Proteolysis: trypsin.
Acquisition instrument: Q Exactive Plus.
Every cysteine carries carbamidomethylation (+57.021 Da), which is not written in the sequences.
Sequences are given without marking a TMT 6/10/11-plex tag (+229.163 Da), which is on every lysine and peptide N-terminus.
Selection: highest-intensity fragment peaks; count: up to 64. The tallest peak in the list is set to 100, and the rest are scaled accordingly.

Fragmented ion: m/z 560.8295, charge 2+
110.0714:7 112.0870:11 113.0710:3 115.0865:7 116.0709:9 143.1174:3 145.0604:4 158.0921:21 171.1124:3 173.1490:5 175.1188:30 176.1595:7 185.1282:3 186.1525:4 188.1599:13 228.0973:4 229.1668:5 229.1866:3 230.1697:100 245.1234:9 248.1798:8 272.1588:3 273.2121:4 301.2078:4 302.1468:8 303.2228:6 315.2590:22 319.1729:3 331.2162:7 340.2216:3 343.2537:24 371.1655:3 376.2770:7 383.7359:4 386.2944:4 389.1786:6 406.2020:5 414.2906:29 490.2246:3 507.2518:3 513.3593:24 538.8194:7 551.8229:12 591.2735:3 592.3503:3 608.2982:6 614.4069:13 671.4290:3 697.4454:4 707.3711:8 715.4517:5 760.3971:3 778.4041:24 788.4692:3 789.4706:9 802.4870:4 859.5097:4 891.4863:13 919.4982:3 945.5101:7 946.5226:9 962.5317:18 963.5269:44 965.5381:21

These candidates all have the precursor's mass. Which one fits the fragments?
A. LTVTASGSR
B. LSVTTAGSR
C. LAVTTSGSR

C
Number of matched b and y ions: 9 for A, 7 for B and 14 for C.

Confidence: 0.99
Explained peaks:
- imm. R-NH3, 112.0870
- int(AV-CO), 143.1174
- int(SG), 145.0604
- y1-NH3, 158.0921
- int(AV), 171.1124
- y1, 175.1188
- whole tag, 230.1697
- y2-NH3, 245.1234
- int(AVT), 272.1588
- y3-NH3, 302.1468
- a1, 315.2590
- y3, 319.1729
- b1, 343.2537
- a2, 386.2944
- y4-NH3, 389.1786
- y4, 406.2020
- b2, 414.2906
- y5-NH3, 490.2246
- y5, 507.2518
- b3, 513.3593
- p-H2O 2+, 551.8229
- y6-NH3, 591.2735
- y6, 608.2982
- b4, 614.4069
- b5-H2O, 697.4454
- y7, 707.3711
- b5, 715.4517
- y8-H2O, 760.3971
- y8, 778.4041
- b6, 802.4870
- b7, 859.5097